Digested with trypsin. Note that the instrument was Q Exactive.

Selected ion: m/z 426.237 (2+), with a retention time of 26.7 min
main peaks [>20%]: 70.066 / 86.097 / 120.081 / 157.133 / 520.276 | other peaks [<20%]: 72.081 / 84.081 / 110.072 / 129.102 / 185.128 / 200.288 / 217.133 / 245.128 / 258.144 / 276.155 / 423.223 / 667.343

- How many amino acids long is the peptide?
  Its length is 7 residues.

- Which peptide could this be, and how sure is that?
  ALFPFEK
P(correct): 99%

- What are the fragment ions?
  imm. P 70.066
imm. K-NH3 84.081
imm. L/I 86.097
imm. F 120.081
y1-H2O 129.102
a2 157.133
b2 185.128
int(FP-CO) 217.133
int(FP) 245.128
y2-H2O 258.144
y2 276.155
y3 423.223
y4 520.276
y5 667.343

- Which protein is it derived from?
  Integrin alpha-M (ITGAM, P11215), residues 762 to 768.

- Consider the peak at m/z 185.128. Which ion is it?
  m/z 185.128 is assigned as b2, that is, the first 2 residues (AL), charge 1+.

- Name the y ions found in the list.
  y2, y3, y4 and y5.